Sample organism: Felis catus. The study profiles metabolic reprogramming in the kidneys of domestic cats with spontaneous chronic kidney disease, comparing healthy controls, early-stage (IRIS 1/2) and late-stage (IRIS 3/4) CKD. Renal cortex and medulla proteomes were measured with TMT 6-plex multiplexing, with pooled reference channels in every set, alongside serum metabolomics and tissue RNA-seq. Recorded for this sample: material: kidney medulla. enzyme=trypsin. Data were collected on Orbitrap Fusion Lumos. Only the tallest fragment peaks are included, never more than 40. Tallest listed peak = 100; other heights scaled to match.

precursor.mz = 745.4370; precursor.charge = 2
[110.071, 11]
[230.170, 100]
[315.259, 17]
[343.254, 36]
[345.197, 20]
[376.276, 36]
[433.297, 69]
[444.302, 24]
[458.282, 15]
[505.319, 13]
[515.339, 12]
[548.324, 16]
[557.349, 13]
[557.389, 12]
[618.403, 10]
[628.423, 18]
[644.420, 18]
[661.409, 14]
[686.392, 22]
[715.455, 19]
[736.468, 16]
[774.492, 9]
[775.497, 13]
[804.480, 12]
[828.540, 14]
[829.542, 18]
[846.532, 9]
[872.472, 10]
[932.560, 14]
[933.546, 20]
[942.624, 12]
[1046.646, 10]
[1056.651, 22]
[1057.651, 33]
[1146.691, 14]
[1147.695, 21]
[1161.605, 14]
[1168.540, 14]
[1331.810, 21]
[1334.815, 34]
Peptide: [+229.1629]-DLVEWLEK[+229.1629] (99%)
PTMs: a TMT 6/10/11-plex tag on the N-terminus and a TMT 6/10/11-plex tag on K8
Elemental formula: C64[13C]8H114N12[15N]2O19
Precursor mass error: +0.0 ppm
Matched intensity: 31%
Backbone bonds with an ion: 7 of 7
Protein match: Acetyl-CoA carboxylase 1 (ACACA, A0ABI8ACI9)
Protein positions: 2308-2315
Measured neutral mass: 1488.859 Da
Peak assignments:
m/z 230.17: intact tag
m/z 345.20: b1
m/z 376.28: y1
m/z 458.28: b2
m/z 505.32: y2
m/z 557.35: b3
m/z 618.40: y3
m/z 686.39: b4
m/z 804.48: y4
m/z 872.47: b5